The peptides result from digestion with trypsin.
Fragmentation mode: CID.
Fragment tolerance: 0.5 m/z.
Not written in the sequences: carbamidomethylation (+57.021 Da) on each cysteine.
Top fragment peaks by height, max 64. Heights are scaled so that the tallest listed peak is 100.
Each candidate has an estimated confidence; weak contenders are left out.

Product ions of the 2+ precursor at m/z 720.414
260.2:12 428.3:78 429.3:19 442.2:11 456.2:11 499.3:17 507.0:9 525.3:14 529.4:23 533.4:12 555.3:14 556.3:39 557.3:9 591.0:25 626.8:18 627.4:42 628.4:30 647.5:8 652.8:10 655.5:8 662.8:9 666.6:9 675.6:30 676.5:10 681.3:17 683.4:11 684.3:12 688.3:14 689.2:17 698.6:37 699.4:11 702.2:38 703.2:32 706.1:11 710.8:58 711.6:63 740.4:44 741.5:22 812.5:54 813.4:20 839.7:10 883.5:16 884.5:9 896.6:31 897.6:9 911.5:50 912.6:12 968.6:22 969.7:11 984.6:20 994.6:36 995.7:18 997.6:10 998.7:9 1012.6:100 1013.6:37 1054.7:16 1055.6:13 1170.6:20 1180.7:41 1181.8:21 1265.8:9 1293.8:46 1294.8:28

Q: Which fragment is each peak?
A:
260.2 y2 +LK
428.3 y4 +PA
529.4 y5 +T
628.4 y6 +V
984.6 y9 +NIE
1170.6 y11 +GE
456.2 b4
683.4 b6 +NI
812.5 b7 +E
911.5 b8 +V
1012.6 b9 +T
507.0 b9²⁺
1180.7 b11 +PA
591.0 b11²⁺
1293.8 b12 +L
994.6 b9-H2O
1265.8 a12
711.6 prec-H2O²⁺
429.3 y4 M+1
813.4 b7 M+1
912.6 b8 M+1
995.7 b9-H2O M+1
1013.6 b9 M+1
1181.8 b11 M+1
1294.8 b12 M+1

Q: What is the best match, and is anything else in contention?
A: IRGENIEVTPALK
Conf.: almost certain, 99%

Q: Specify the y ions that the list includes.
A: y2, y4, y5, y6, y9 and y11.

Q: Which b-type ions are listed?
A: b4, b6, b7, b8, b9, b11 and b12.

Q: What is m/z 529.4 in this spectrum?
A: The ion y5 gives the peak at m/z 529.4; it corresponds to the last 5 residues (TPALK), charge 1+.

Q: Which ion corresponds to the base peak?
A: m/z 1012.6 = b9; the first 9 residues (IRGENIEVT), charge 1+.